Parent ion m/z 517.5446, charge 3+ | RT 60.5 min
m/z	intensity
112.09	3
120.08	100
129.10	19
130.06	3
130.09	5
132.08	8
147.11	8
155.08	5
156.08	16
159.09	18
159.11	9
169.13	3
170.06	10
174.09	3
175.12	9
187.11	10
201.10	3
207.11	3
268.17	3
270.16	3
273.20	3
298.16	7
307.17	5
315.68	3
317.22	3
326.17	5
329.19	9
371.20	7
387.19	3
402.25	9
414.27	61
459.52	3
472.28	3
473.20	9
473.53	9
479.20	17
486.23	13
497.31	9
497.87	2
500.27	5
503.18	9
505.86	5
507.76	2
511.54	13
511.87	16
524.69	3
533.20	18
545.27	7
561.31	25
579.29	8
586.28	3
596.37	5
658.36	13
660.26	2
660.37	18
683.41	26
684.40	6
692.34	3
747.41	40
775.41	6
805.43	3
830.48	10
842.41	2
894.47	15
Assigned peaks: none
Top hit: no peptide assigned

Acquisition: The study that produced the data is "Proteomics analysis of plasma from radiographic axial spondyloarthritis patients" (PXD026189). Taxonomy: Homo sapiens. Recorded for this sample: material: depleted plasma; time: baseline; treatment: none (pre-treatment); clinical group: axial spondyloarthritis, responder. The peptides come from proteins digested with trypsin. What were the spectra measured on? Q Exactive HF.